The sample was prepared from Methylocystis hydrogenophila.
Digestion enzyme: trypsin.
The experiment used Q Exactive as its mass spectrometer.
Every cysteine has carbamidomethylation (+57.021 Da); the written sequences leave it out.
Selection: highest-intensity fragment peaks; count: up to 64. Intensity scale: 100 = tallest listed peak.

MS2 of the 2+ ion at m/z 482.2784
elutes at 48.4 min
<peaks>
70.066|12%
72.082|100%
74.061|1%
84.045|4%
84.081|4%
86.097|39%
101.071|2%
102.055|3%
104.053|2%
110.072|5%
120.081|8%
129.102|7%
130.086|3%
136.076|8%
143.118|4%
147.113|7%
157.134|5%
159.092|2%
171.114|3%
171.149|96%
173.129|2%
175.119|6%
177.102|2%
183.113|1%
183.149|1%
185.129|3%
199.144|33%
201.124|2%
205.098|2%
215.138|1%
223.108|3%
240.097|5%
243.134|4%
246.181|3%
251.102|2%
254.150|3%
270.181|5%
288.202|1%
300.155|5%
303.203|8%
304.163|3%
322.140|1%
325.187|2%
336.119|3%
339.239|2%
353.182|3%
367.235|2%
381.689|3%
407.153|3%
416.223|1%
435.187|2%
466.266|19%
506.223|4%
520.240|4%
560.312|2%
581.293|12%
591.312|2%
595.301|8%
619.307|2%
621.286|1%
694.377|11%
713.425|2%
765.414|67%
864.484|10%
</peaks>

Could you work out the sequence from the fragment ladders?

Precursor: m/z 482.2784; charge: 2+; neutral mass: 962.542 Da.

y ladder from the C-terminus, baseline water + proton = 19.018:
y1 147.113: +128.095 = K
y2 246.181: +99.068 = V
y3 303.203: +57.022 = G
y4 466.266: +163.063 = Y
y5 581.293: +115.027 = D
y6 694.377: +113.084 = L/I
y7 765.414: +71.037 = A
y8 864.484: +99.070 = V
Step from the last y ion to MH+: 99.07 = V

We read the b series from the N-terminus, starting from a proton (1.007):
b2 199.144: +198.137 = perhaps V + V
b3 270.181: +71.037 = A

Sequence matched: VVAIDYGVK (theoretical mass 962.544 Da). The ladders do not distinguish L from I.

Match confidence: 99%
Marked peaks:
  72.082 imm V
  84.081 imm K-NH3
  86.097 imm L/I
  129.102 y1-H2O
  130.086 y1-NH3
  136.076 imm Y
  143.118 int(VA-CO)
  147.113 y1
  157.134 int(AI-CO)
  171.114 int(VA)
  171.149 a2
  185.129 int(AI)
  199.144 b2
  246.181 y2
  270.181 b3
  300.155 int(AID)
  303.203 y3
  336.119 int(DYG)
  435.187 int(DYGV)
  466.266 y4
  581.293 y5
  694.377 y6
  765.414 y7
  864.484 y8